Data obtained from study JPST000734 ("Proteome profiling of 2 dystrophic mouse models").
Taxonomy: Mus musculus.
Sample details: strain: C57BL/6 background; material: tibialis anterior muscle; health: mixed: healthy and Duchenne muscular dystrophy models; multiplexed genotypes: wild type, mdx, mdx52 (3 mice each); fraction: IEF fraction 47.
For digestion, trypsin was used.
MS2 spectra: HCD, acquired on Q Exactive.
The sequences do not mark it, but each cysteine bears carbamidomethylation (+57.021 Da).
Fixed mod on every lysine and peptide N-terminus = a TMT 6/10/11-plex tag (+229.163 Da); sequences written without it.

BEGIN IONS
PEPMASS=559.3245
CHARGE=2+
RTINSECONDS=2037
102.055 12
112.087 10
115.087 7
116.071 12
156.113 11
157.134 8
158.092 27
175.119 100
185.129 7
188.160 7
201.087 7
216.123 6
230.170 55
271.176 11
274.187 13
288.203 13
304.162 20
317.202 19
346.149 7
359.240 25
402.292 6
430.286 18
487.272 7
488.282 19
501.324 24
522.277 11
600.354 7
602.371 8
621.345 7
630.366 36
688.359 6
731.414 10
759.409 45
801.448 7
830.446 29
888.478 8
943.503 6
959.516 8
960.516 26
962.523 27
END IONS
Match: SLAEEALR
Reliability: secure
Also possible: none found
Mods: only the fixed ones; Molecular formula: C45[13C]4H85N12[15N]O16; Monoisotopic mass: 1116.6342 Da; Bond coverage: 7 of 7; Protein: F-box/SPRY domain-containing protein 1 (Fbxo45, Q8K3B1); Location: 86-93; Protein's organism: Mus musculus; Observed mass: 1116.634 Da
Assignments:
175.119 → y1 +R
288.203 → y2 +L
359.240 → y3 +A
488.282 → y4 +E
688.359 → y6 +AE
801.448 → y7 +L
317.202 → b1 +S
430.286 → b2 +L
501.324 → b3 +A
630.366 → b4 +E
759.409 → b5 +E
830.446 → b6 +A
158.092 → y1-NH3
271.176 → y2-NH3
402.292 → a2
602.371 → a4
731.414 → a5
157.134 → int LA-CO
185.129 → int LA
201.087 → int AE
102.055 → imm E
112.087 → imm R-NH3
230.170 → whole tag